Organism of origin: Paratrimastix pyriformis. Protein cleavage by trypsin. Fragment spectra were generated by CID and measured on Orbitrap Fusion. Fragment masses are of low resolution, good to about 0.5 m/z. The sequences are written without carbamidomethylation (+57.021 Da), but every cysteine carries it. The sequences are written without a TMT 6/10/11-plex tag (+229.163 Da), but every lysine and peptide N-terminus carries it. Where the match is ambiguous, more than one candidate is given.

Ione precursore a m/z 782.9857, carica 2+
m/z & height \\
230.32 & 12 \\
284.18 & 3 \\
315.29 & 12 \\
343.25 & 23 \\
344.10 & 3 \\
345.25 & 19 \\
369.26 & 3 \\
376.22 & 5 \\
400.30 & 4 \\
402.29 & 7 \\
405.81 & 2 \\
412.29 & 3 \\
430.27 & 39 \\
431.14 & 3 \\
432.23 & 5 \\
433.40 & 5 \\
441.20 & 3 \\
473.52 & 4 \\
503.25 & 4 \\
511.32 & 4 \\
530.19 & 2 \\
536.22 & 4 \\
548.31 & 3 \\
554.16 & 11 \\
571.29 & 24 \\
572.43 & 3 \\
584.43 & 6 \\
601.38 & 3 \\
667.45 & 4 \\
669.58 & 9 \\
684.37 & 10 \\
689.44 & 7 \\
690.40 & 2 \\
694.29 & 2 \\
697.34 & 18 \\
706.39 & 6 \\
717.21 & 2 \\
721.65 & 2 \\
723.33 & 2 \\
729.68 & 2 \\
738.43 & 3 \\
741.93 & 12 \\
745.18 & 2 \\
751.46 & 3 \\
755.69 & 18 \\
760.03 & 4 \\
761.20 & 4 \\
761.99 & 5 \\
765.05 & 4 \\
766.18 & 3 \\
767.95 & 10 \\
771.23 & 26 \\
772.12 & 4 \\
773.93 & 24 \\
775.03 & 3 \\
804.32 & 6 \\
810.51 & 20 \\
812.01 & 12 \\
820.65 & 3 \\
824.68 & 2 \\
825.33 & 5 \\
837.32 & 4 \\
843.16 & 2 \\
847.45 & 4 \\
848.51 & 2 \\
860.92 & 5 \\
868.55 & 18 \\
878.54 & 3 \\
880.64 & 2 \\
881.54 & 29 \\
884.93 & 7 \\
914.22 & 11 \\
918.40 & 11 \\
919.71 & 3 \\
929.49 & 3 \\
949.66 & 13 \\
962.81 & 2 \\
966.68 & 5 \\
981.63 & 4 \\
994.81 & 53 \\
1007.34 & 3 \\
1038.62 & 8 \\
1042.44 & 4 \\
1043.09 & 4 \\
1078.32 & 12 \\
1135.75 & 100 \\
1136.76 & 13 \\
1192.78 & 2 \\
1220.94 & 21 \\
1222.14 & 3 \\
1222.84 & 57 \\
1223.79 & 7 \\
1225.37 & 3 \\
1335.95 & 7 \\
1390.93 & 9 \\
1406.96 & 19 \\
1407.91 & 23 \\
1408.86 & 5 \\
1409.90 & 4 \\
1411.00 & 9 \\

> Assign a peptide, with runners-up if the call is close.
LSPGLLALPEGLR - secure, 99%

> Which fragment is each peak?
315.29 a1, 343.25 b1, 345.25 y3, 402.29 a2, 412.29 b2-H2O, 430.27 b2, 431.14 b2 iso1, 571.29 y5, 572.43 y5 iso1, 584.43 b4, 667.45 y6-NH3, 684.37 y6, 697.34 b5, 738.43 y7-NH3, 773.93 precursor-H2O++, 810.51 b6, 868.55 y8, 881.54 b7, 966.68 a8, 981.63 y9, 994.81 b8, 1038.62 y10, 1135.75 y11, 1136.76 y11 iso1, 1192.78 a10, 1222.84 y12, 1223.79 y12 iso1, 1390.93 b12

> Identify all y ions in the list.
y3, y5, y6, y8, y9, y10, y11 and y12.

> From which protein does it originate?
Uncharacterized protein (PAPYR_1803, A0ABQ8URB5), residues 485 to 497.